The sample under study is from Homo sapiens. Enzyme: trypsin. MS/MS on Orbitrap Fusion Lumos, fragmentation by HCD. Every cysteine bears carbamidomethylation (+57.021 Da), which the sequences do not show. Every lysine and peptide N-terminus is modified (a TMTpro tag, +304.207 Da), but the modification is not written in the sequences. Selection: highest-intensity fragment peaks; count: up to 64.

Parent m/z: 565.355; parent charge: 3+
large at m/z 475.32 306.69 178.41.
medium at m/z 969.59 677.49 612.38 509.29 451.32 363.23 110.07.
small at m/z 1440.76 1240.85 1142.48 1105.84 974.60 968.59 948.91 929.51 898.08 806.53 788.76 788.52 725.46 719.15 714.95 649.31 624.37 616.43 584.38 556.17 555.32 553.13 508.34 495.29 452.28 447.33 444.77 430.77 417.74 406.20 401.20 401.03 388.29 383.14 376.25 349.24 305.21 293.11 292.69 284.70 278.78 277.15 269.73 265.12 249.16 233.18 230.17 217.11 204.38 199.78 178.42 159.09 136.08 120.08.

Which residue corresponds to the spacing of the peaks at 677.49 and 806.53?
They sit 129.04 apart, and that matches glutamate (E) (residue mass 129.04).

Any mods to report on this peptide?
None.

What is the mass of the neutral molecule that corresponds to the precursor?
M = (m/z − 1.00728) × 3 = 1693.043 Da.

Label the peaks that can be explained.
451.32 (y1); 677.49 (y3); 806.53 (y4); 969.59 (y5); 376.25 (b1); 475.32 (b2); 612.38 (b3); 306.69 (b3++); 725.46 (b4); 363.23 (b4++); 444.77 (b5++); 509.29 (b6++); 788.52 (y4-H2O); 447.33 (a2); 584.38 (a3); 249.16 (int LY-CO); 265.12 (int YE-CO); 277.15 (int LY); 293.11 (int YE); 406.20 (int LYE); 110.07 (immonium H); 136.08 (immonium Y); 305.21 (intact tag)

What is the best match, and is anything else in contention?
AVHLYELLK [near certain, 99%]

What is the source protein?
5'-nucleotidase domain-containing protein 1 (NT5DC1, Q5TFE4), residues 290 to 298.